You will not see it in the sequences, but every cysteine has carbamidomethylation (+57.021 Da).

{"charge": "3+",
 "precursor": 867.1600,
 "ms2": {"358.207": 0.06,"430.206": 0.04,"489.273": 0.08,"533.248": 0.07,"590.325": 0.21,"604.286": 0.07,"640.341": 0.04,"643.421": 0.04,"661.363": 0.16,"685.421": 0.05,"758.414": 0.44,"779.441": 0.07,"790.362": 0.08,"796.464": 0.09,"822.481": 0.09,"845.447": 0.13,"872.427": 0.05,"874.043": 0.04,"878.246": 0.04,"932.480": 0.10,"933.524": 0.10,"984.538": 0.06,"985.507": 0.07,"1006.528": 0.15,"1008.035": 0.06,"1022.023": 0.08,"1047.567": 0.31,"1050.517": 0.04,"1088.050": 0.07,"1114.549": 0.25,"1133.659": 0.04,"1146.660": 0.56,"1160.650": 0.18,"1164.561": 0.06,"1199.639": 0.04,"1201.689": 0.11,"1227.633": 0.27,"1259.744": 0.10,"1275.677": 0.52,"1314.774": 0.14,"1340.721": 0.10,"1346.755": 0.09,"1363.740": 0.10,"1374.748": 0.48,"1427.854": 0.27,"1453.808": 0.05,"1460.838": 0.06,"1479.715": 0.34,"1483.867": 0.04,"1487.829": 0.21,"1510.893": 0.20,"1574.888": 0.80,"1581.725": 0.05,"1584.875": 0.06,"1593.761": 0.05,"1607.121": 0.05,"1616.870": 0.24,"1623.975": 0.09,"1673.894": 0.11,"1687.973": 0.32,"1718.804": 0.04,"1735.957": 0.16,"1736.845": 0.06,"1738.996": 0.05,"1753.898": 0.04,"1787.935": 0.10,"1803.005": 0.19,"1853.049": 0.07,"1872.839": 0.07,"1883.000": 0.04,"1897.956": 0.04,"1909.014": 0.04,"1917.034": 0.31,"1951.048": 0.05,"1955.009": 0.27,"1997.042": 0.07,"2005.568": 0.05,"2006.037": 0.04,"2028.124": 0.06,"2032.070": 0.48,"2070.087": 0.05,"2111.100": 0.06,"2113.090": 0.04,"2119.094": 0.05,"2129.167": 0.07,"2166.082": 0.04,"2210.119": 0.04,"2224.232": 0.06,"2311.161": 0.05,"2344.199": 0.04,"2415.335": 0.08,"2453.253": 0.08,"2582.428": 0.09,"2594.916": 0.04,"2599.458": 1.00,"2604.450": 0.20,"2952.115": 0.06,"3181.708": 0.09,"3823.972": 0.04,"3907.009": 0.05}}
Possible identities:
  AISNSHYVLELLLPNIHLTLPNK (confidence 90%)
Elemental formula: C120H195N31O33 | Calculated mass: 2598.4534 Da | Precursor mass error: +1.9 ppm | Share of listed intensity explained: 22% | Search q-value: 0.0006 | Protein match: Autophagy-related protein 2 homolog B (Atg2b, Q80XK6) | Residues: 928-950 | Observed mass: 2598.458 Da | Residues the ladder does not order: A1-I2, S3-V8, P14-I16, P21-K23
Fragment assignments:
358.21	y3
685.42	y6
822.48	y7
872.43	b8
985.51	b9
1114.55	b10
1146.66	y10
1199.64	a11
1227.63	b11
1259.74	y11
1340.72	b12
1453.81	b13
2028.12	b18
2129.17	b19
2224.23	b20-H2O
2415.34	y21
2599.46	precursor

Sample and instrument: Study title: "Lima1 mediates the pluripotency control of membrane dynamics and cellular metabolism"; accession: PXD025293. Sample from Mus musculus. Sample details: treatment: proximity-dependent biotinylation of Lima1 interactors; extract: anti-biotin antibody enrichment of biotinylated peptides. The proteins were cleaved with trypsin. Instrument = timsTOF Pro. The peak lists were processed by MaxQuant, which moves fragments of known charge to their 1+ m/z.